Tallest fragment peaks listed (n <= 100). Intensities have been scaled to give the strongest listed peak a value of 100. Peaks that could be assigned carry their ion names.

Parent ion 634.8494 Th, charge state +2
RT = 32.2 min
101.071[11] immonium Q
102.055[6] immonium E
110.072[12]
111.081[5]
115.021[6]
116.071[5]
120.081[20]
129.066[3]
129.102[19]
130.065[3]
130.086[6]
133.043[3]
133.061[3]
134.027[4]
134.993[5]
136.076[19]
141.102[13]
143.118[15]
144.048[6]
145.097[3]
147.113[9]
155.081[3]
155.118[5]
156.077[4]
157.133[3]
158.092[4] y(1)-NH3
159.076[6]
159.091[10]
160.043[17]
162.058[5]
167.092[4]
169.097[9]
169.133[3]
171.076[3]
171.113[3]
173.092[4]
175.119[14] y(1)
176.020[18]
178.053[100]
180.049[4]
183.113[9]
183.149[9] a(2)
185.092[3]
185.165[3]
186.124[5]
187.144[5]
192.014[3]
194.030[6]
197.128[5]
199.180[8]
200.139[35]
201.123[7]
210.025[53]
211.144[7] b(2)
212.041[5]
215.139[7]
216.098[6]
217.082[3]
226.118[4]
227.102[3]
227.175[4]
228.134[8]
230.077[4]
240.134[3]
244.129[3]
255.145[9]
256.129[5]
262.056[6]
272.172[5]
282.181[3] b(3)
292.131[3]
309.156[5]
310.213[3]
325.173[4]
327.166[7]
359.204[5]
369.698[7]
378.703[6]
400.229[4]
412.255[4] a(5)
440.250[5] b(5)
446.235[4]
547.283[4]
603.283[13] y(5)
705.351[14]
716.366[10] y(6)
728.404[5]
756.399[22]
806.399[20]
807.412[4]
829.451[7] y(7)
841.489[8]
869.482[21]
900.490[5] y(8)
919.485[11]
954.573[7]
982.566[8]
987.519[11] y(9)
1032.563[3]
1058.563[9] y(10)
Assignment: LPASALLGQENR
Match confidence: good
Molecular formula: C54H93N17O18
Mass error: -3.3 ppm
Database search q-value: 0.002
Precursor neutral mass: 1267.684 Da
Stretches of unproven order: L1-P2, G8-N11

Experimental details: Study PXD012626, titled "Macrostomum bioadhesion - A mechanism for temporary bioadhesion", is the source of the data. Organism of origin: Macrostomum lignano. Footprint, tail tissue or PNA pull-down proteins reduced (DTT), alkylated (iodoacetamide), digested with trypsin, chymotrypsin, V8, LysC or LysN, ZipTip C18 cleanup; nano-HPLC C18 column coupled to Q Exactive. Experimental condition: strain: DV1; material: adhesive footprints. The proteins had been digested by trypsin. Mass spectrometer: Q Exactive. Fragmentation method: HCD.